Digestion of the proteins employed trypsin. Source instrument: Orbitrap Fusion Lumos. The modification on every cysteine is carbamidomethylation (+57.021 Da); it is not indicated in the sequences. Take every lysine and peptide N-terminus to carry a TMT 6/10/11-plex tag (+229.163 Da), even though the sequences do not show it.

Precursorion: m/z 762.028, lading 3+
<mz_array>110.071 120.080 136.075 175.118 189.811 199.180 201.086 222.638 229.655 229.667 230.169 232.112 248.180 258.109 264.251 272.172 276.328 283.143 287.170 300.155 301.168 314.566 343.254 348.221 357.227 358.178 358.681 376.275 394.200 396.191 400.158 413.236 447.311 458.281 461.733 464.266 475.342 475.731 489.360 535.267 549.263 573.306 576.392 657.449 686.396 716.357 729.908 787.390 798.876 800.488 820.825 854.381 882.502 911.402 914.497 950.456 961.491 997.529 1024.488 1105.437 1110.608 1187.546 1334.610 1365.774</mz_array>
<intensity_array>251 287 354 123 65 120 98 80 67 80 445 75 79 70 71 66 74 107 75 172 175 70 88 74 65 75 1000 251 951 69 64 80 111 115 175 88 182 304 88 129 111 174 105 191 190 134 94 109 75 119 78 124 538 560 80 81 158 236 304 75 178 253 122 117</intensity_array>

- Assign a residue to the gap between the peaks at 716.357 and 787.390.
  It works out to 71.033, which fits alanine (A) (residue mass 71.037).

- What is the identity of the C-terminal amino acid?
  R (arginine).

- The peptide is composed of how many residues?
  It contains 16 residues.

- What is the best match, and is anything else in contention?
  {"FSHDAYFYLGYQEQMR": "99%"}

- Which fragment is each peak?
  110.07 imm(H); 120.08 imm(F); 136.08 imm(Y); 175.12 y1; 230.17 intact tag; 258.11 QE internal; 301.17 b3++; 358.68 b4++; 394.20 b5++; 464.27 b2; 475.73 b6++; 549.26 b7++; 716.36 b4; 787.39 b5; 854.38 y6; 911.40 y7; 950.46 b6; 1024.49 y8; 1187.55 y9; 1334.61 y10